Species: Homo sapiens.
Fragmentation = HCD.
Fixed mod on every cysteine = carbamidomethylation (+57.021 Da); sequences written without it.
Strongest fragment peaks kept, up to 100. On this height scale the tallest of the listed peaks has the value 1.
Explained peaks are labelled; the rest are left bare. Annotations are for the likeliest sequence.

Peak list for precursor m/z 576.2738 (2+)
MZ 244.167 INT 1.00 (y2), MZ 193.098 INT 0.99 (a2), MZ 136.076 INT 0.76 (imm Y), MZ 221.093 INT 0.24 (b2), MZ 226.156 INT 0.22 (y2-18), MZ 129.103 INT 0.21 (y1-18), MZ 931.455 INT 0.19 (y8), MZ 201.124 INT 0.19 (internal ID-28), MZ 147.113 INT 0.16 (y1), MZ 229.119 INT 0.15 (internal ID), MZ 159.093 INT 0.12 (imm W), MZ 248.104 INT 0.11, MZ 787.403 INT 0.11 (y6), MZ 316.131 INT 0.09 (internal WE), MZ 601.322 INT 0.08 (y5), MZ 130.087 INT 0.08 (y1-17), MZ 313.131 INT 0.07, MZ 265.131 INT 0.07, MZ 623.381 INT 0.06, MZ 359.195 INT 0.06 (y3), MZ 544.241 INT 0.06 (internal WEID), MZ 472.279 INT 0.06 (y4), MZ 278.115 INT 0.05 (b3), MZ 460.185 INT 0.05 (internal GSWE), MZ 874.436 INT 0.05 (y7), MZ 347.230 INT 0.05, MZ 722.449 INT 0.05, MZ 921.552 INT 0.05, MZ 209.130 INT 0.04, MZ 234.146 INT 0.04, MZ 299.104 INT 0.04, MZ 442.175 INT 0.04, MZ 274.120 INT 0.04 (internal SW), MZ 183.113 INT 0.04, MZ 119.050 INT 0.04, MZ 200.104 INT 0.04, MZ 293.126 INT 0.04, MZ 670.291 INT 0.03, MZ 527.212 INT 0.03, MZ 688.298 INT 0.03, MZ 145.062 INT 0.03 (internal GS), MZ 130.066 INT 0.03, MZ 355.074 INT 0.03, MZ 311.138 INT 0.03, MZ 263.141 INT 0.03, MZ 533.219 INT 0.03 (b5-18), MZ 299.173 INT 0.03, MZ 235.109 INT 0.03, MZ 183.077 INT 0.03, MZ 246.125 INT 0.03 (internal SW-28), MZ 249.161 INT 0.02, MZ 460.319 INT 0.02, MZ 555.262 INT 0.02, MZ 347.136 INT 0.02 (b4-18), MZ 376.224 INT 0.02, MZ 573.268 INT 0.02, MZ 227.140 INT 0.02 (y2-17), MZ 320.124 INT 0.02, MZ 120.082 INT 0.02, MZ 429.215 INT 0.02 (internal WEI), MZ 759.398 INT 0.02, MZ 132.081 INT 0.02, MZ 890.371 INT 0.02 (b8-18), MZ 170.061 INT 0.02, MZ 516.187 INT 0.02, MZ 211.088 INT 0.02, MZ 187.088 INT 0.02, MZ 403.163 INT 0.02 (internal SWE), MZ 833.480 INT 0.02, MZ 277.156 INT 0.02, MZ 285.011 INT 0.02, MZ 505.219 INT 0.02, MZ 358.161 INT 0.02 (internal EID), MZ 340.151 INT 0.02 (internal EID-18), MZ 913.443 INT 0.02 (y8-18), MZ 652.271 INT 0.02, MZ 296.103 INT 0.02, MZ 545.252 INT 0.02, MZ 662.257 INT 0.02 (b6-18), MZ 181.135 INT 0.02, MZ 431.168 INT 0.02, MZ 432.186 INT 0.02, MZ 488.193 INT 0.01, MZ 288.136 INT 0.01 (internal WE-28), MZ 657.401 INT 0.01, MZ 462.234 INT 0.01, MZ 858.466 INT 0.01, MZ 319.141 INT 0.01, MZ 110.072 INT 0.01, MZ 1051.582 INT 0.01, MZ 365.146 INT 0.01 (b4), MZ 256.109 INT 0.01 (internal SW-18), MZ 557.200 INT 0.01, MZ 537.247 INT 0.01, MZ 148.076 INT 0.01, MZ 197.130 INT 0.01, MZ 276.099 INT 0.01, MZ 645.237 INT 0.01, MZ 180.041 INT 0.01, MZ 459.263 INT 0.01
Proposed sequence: GYGSWEIDPK
Match confidence: 0.99
Monoisotopic mass: 1150.5295 Da | Precursor mass error: +3.1 ppm | Cleavages seen: 8 of 9 | From protein: Tyrosine-protein kinase BTK (BTK, Q06187) | Protein's organism: Homo sapiens | Observed mass: 1150.533 Da